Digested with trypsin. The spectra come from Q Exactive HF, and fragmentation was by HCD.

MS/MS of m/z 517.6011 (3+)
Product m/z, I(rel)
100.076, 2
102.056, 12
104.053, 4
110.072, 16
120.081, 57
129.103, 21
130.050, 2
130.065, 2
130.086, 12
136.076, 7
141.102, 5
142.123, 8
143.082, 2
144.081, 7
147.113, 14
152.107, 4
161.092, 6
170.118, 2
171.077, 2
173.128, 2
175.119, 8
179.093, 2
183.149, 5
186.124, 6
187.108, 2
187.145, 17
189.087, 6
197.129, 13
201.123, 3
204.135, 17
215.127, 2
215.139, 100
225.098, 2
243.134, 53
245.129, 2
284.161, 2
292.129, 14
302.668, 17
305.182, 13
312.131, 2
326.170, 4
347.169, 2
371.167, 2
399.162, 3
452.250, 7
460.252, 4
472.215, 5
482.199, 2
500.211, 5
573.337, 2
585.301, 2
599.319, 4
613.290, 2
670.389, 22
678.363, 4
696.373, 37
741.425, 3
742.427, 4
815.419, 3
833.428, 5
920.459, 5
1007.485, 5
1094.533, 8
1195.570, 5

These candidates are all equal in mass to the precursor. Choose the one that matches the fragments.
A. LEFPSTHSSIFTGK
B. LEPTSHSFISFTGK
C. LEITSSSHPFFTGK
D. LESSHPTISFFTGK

C = LEITSSSHPFFTGK. The b and y ion matches total 5 for A, 5 for B, 12 for C and 6 for D.

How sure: secure, 99%
Assignments:
147.113,y1
204.135,y2
305.182,y3
452.250,y4
599.319,y5
696.373,y6
833.428,y7
920.459,y8
1007.485,y9
1094.533,y10
1195.570,y11
243.134,b2
129.103,y1-H2O
130.086,y1-NH3
186.124,y2-H2O
187.108,y2-NH3
678.363,y6-H2O
815.419,y7-H2O
215.139,a2
161.092,int(TS-CO)
171.077,int(TS-H2O)
189.087,int(TS)
225.098,int(SH)
245.129,int(PF)
312.131,int(SSH)
399.162,int(SSSH)
102.056,imm. E
110.072,imm. H
120.081,imm. F